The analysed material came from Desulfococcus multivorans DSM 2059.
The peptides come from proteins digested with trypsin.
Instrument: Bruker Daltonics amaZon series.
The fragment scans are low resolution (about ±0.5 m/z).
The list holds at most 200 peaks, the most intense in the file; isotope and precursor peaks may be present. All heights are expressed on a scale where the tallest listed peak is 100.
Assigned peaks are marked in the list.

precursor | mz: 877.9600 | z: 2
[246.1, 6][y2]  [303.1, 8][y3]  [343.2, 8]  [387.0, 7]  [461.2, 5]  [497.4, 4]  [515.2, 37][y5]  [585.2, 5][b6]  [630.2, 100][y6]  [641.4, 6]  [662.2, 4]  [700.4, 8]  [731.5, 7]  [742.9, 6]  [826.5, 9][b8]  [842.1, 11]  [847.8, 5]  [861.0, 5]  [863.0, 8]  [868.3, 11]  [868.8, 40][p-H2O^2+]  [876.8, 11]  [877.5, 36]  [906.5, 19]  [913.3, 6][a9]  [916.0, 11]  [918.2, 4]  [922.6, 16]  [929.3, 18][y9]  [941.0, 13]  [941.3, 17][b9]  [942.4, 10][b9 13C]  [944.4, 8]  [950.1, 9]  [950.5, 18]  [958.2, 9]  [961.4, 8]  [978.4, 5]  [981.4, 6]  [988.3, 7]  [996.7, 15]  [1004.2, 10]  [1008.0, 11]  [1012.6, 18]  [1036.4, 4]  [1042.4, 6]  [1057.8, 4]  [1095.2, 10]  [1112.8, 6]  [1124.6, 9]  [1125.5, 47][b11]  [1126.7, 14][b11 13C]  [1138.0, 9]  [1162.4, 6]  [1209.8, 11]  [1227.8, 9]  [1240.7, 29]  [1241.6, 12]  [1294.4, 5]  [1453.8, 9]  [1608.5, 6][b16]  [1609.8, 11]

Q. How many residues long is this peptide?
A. 17 amino acid residues.

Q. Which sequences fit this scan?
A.
1. AEALAELQDALDPDGVK (high)

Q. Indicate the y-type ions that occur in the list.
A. y2, y3, y5, y6 and y9.

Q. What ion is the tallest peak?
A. m/z 630.2 = y6; the last 6 residues (DPDGVK), charge 1+.